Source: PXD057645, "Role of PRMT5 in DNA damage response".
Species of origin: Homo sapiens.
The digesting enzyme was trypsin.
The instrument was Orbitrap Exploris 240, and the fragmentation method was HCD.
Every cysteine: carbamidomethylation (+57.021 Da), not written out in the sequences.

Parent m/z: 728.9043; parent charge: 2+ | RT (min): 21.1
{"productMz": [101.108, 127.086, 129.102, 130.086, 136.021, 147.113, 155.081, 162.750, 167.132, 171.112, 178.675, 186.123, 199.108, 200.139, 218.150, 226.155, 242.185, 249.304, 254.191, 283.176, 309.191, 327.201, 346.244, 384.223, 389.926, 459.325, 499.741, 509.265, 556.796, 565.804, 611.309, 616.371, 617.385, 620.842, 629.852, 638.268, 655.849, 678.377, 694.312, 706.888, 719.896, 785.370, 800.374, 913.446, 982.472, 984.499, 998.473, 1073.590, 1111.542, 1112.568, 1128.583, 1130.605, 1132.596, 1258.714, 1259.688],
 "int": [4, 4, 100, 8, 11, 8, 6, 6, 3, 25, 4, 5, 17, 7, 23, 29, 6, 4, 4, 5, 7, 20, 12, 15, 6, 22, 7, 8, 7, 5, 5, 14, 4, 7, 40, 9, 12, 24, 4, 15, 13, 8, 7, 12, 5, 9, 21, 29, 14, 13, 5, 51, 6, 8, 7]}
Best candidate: TPKGPSSVEDIKAK (0.99)
PTMs: none | Theoretical neutral mass: 1455.7933 Da | Error: +0.5 ppm | Bonds covered: 8 of 13 | Protein match: Nucleophosmin (NPM1, P06748) | Precursor neutral mass: 1455.794 Da | Order taken from the database: P5-D10
Matched peaks: 147.113 y1 | 218.150 y2 | 346.244 y3 | 459.325 y4 | 1073.590 y10 | 1130.605 y11 | 565.804 y11^2 | 629.852 y12^2 | 678.377 y13^2 | 199.108 b2 | 327.201 b3 | 384.223 b4 | 998.473 b10 | 499.741 b10^2 | 655.849 b13^2 | 129.102 y1-18 | 130.086 y1-17 | 200.139 y2-18 | 556.796 y11-18^2 | 620.842 y12-18^2 | 309.191 b3-18 | 171.112 a2 | 719.896 precursor-18^2 | 127.086 GP-28 internal | 155.081 GP internal | 186.123 KG internal | 226.155 PK internal | 242.185 IK internal | 283.176 PKG internal | 101.108 immonium K